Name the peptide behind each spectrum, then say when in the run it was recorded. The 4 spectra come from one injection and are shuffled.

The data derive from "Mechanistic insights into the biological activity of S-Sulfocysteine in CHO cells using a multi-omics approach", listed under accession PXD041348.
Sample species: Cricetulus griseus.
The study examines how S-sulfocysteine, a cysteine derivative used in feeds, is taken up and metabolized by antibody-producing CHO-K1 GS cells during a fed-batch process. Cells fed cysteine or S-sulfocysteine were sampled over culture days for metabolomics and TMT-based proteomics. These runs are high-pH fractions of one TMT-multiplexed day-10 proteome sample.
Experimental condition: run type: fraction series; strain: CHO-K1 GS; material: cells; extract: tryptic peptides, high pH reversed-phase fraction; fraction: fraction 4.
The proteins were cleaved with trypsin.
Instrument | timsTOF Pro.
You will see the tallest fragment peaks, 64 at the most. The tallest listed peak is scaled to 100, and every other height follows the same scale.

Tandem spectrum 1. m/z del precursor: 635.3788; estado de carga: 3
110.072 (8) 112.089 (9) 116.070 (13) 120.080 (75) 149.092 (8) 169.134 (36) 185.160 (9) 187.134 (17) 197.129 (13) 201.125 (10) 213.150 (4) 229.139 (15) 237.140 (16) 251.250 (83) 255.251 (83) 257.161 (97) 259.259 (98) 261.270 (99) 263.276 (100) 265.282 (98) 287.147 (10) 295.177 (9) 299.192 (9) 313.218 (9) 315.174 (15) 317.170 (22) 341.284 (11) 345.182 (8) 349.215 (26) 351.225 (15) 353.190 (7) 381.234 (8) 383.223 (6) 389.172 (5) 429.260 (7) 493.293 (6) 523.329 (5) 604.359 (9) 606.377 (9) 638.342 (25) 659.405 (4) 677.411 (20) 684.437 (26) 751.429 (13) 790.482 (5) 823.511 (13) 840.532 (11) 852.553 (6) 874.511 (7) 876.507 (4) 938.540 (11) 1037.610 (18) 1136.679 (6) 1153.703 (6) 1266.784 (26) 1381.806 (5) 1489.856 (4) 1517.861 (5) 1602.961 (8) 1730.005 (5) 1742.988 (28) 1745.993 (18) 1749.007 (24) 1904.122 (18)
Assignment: (tmtpro)-AFDLVVDRPVTLVR
ID confidence: high
Identified fragments: 684.437 = y6; 840.532 = y7; 1153.703 = y10; 1266.784 = y11; 1381.806 = y12; 638.342 = b3; 751.429 = b4; 1517.861 = b11; 1730.005 = b13; 257.161 = y2-NH3; 823.511 = y7-NH3; 938.540 = y8-NH3; 1037.610 = y9-NH3; 1136.679 = y10-NH3; 1489.856 = a11; 1904.122 = prec; 120.080 = imm. F
RT: 126.9 min

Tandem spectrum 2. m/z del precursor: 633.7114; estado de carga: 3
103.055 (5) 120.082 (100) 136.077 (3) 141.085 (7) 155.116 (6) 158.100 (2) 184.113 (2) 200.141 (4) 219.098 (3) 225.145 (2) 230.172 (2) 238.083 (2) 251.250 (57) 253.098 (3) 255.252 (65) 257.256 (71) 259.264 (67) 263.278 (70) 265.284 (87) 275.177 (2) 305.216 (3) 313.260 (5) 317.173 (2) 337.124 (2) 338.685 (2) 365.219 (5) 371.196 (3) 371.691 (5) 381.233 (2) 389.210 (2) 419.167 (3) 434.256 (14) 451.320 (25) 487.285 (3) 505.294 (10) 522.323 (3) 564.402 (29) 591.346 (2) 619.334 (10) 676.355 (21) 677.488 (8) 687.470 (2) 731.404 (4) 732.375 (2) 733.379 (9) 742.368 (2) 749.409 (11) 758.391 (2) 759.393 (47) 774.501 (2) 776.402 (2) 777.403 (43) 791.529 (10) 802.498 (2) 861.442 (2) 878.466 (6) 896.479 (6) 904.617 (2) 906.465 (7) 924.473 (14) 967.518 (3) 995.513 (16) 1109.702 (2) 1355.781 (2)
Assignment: (tmtpro)-EANGTFALNLLK(tmtpro)
ID confidence: high
Identified fragments: 451.320 = y1; 564.402 = y2; 677.488 = y3; 791.529 = y4; 904.617 = y5; 434.256 = b1; 505.294 = b2; 619.334 = b3; 676.355 = b4; 777.403 = b5; 924.473 = b6; 995.513 = b7; 774.501 = y4-NH3; 487.285 = b2-H2O; 759.393 = b5-H2O; 906.465 = b6-H2O; 591.346 = a3; 749.409 = a5; 896.479 = a6; 967.518 = a7; 120.082 = imm. F; 305.216 = tag ion
RT: 136.7 min

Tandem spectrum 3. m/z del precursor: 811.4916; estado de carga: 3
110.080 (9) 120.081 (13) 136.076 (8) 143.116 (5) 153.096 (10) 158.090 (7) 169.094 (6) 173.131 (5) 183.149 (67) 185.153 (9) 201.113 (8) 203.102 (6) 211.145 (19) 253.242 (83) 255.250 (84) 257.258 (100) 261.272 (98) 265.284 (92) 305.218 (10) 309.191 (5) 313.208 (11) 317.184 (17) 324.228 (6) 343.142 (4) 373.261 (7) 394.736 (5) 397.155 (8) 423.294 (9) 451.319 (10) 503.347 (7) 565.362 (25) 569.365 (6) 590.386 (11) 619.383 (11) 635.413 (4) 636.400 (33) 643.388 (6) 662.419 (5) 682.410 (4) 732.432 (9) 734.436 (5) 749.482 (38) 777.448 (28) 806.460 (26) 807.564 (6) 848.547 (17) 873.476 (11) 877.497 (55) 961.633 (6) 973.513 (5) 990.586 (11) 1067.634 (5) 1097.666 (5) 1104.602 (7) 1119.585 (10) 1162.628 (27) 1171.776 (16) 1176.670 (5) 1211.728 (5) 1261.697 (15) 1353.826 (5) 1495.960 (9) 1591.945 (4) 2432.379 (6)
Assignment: (tmtpro)-VVSSEALDGVPILVLANK(tmtpro)
ID confidence: high
Identified fragments: 451.319 = y1; 565.362 = y2; 636.400 = y3; 749.482 = y4; 848.547 = y5; 961.633 = y6; 1171.776 = y8; 503.347 = b2; 590.386 = b3; 806.460 = b5; 877.497 = b6; 990.586 = b7; 1162.628 = b9; 1261.697 = b10; 619.383 = y3-NH3; 324.228 = int(PIL); 423.294 = int(VPIL)
Another precursor seems to contribute: (tmtpro)-MLLDPMGGIVMTNDGNAILR (3+, m/z 812.43): 643.388 = y6; 662.419 = b3; 777.448 = b4; 973.513 = y9; 1119.585 = b8
RT: 167.1 min

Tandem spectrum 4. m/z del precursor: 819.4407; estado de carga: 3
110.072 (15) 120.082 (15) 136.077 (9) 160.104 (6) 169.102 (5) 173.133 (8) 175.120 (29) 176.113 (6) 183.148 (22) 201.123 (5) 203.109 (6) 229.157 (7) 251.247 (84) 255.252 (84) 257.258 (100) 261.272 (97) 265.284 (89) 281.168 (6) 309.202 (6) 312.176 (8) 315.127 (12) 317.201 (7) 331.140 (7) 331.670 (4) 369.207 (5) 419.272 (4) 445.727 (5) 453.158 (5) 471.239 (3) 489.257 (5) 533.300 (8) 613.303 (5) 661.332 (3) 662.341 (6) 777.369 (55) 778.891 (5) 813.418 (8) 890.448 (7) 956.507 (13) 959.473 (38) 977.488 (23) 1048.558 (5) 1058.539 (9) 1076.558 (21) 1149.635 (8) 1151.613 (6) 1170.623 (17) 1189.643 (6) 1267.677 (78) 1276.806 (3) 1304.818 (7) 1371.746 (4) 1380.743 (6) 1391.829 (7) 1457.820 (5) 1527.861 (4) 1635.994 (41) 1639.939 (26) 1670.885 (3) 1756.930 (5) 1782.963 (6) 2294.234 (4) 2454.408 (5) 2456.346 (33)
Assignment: (tmtpro)-NNEDISVIPPLFTVSVDHR
ID confidence: high
Identified fragments: 175.120 = y1; 312.176 = y2; 613.303 = y5; 813.418 = y7; 1170.623 = y10; 1267.677 = y11; 1380.743 = y12; 533.300 = b2; 662.341 = b3; 777.369 = b4; 890.448 = b5; 977.488 = b6; 1076.558 = b7; 1189.643 = b8; 959.473 = b6-H2O; 1058.539 = b7-H2O; 1048.558 = a7; 110.072 = imm. H; 120.082 = imm. F
RT: 144.7 min